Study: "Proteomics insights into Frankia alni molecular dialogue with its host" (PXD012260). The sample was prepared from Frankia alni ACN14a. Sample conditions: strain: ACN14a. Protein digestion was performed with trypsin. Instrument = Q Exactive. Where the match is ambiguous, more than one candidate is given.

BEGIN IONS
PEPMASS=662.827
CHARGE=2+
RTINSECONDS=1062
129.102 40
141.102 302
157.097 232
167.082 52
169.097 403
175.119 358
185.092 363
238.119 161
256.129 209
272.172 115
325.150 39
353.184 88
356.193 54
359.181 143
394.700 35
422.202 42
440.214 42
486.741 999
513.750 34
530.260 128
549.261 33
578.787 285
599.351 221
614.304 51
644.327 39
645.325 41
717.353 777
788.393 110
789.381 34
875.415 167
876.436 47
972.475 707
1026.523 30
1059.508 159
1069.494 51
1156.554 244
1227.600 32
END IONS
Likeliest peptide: PAPSPSAPAGTTDR (near certain)
Elemental formula: C55H89N17O21; Intensity explained: 89%; Bond coverage: 9 of 13; Source protein: Cobalamin biosynthesis protein COBIJ (cobI, Q0RNA7); Residues: 274-287; Measured neutral mass: 1323.639 Da; Order not shown by the fragments: P8-A9, G10-D13
Annotation:
- 141.102: a2
- 157.097: int PS-28
- 167.082: int PS-18
- 169.097: b2
- 175.119: y1
- 185.092: int PS
- 238.119: int APS-18
- 256.129: int APS
- 353.184: b4
- 359.181: y7^2
- 394.700: y8^2
- 440.214: int PSPSA
- 486.741: y10^2
- 530.260: y11^2
- 549.261: y5
- 578.787: y12^2
- 614.304: y13^2
- 717.353: y7
- 788.393: y8
- 875.415: y9
- 972.475: y10
- 1059.508: y11
- 1156.554: y12
- 1227.600: y13